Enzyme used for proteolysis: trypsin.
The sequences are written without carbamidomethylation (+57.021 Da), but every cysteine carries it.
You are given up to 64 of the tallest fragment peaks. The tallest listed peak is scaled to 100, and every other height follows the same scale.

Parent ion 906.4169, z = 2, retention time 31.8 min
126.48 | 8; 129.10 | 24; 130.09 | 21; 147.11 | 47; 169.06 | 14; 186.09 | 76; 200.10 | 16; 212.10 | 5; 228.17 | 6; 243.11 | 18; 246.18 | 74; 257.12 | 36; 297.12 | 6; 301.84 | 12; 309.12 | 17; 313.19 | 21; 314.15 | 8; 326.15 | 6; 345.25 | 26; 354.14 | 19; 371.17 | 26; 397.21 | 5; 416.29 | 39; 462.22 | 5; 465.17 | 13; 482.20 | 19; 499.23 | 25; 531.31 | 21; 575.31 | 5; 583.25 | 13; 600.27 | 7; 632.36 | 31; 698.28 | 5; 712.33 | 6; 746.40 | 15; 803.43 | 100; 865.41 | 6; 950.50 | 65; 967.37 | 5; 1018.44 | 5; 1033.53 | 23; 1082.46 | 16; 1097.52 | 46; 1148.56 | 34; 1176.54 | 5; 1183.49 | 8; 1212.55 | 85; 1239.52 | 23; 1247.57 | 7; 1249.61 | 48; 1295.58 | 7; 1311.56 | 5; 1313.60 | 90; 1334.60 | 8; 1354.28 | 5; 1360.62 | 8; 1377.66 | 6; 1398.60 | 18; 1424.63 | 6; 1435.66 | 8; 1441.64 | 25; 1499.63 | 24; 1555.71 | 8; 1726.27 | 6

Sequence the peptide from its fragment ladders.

The neutral mass calculated from the precursor m/z 906.4169 and charge 2+ is 1810.819 Da.

The y ladder begins at 19.018 (water plus a proton) and is read from the C-terminus:
y1 147.11: +128.09 = K
y2 246.18: +99.07 = V
y3 345.25: +99.07 = V
y4 416.29: +71.04 = A
y5 531.31: +115.02 = D
y6 632.36: +101.05 = T
y7 746.40: +114.04 = N
y8 803.43: +57.03 = G
y9 950.50: +147.07 = F
y10 1097.52: +147.02 = M(+15.99)
y11 1212.55: +115.03 = D
y12 1313.60: +101.05 = T
y14 1555.71: +242.11 = a gap that fits E + L/I, or N + Q (order open)
From the final y ion to the whole peptide (MH+): 256.12 = possibly Q + Q

b ions in order from the N-terminus, measured from a proton (1.007):
b2 186.09: +185.08 = a gap that fits A + N, or G + Q (order open)
b3 257.12: +71.03 = A
b4 371.17: +114.05 = N
b5 499.23: +128.06 = Q
b6 600.27: +101.04 = T

From these steps alone: [185.08]ANQTDM[Oxidation]FGNTDAVVK.

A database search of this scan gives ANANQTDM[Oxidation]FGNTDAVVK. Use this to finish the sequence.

Gap 185.08 -> AN (185.080)
Peptide mass: 1810.816 Da (calculated).

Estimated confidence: firm
Peak identities:
ion	m/z
y1-H2O+	129.10
y1-NH3+	130.09
y1+	147.11
b2-NH3+	169.06
b2+	186.09
y2-H2O+	228.17
NQ internal	243.11
y2+	246.18
b3+	257.12
ANQ internal	314.15
y3+	345.25
b4-NH3+	354.14
b4+	371.17
y4+	416.29
b5-NH3+	482.20
b5+	499.23
y5+	531.31
b6-NH3+	583.25
b6+	600.27
y6+	632.36
b7-NH3+	698.28
y13-H2O++	712.33
y7+	746.40
y8+	803.43
y9+	950.50
y10-CH4SO+	1033.53
y10+	1097.52
y11-CH4SO+	1148.56
y11+	1212.55
y12-CH4SO+	1249.61
y12-H2O+	1295.58
y12+	1313.60
y13-CH4SO+	1377.66
y13-NH3+	1424.63
y14+	1555.71